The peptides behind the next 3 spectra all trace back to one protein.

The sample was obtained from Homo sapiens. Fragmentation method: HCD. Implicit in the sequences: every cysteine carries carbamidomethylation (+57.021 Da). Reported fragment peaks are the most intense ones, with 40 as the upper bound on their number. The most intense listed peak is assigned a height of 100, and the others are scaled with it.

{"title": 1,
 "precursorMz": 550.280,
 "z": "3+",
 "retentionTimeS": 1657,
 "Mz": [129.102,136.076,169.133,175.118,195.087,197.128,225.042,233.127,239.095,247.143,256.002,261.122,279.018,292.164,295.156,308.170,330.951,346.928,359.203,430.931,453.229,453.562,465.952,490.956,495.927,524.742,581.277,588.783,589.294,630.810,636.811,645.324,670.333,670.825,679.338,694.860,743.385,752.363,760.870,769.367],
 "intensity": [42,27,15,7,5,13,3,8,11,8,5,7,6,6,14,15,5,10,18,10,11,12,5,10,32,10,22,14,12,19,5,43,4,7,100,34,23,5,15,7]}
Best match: KYPVIQTDDERER
ID confidence: 99%
Ion assignments:
679.338 y11^2+
136.076 imm Y
581.277 y9^2+
630.810 y10^2+
760.870 y12^2+
295.156 y4^2+
453.562 y11^3+ 13C
453.229 y11^3+
524.742 y8^2+
175.118 y1
670.825 y11-17^2+
292.164 b2
752.363 y12-17^2+
670.333 y11-18^2+

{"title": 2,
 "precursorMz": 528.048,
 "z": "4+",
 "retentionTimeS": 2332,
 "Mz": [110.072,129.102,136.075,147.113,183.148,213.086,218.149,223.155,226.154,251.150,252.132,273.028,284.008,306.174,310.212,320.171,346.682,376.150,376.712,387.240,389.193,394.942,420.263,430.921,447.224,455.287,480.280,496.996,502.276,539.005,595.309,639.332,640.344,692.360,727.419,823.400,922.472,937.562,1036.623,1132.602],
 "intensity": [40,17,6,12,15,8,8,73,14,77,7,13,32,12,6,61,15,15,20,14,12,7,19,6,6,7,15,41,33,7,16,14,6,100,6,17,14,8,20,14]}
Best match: HIPPGHIPKPIVMPDYVAK
ID confidence: 99%
Ion assignments:
692.360 y6
251.150 b2
223.155 a2
320.171 b6^2+
110.072 imm H
502.276 b5
376.712 b7^2+
823.400 y7
129.102 y1-18
595.309 y5
480.280 y4
376.150 int. PDY
346.682 y6^2+
1132.602 y10
922.472 y8
226.154 int. PK
639.332 b6
389.193 int. PPGH
147.113 y1
218.149 y2
213.086 int. PD
252.132 int. PPG
136.075 imm Y
310.212 int. PIV

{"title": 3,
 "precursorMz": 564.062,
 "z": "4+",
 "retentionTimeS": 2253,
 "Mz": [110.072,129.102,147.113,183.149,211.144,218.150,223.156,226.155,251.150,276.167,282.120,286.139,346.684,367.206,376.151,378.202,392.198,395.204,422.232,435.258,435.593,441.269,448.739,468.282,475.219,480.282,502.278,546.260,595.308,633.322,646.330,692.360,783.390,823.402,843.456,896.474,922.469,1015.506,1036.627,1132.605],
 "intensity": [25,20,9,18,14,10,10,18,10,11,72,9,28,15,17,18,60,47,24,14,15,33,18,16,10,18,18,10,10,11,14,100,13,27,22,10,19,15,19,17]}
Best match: SGHIPPGHIPKPIVMPDYVAK
ID confidence: 99%
Ion assignments:
692.360 y6
282.120 b3
392.198 b8^2+
395.204 b4
346.684 y6^2+
823.402 y7
110.072 imm H
129.102 y1-18
922.469 y8
226.155 int. PK
502.278 int. PPGHI
183.149 int. IP-28
480.282 y4
448.739 b9^2+
376.151 int. PDY
1132.605 y10
367.206 a4
211.144 int. IP
646.330 b7
783.390 b8
475.219 int. PDYV
251.150 int. HI
223.156 int. HI-28
595.308 y5
546.260 int. PDYVA
896.474 b9
218.150 y2
147.113 y1

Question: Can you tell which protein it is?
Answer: MARVEL domain-containing protein 2 (MARVELD2, Q8N4S9).

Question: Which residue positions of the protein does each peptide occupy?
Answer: SGHIPPGHIPKPIVMPDYVAK (425-445), HIPPGHIPKPIVMPDYVAK (427-445), KYPVIQTDDERER (445-457).

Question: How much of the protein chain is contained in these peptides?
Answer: Of the 558 residues in the protein, the peptides cover 33, or 6%.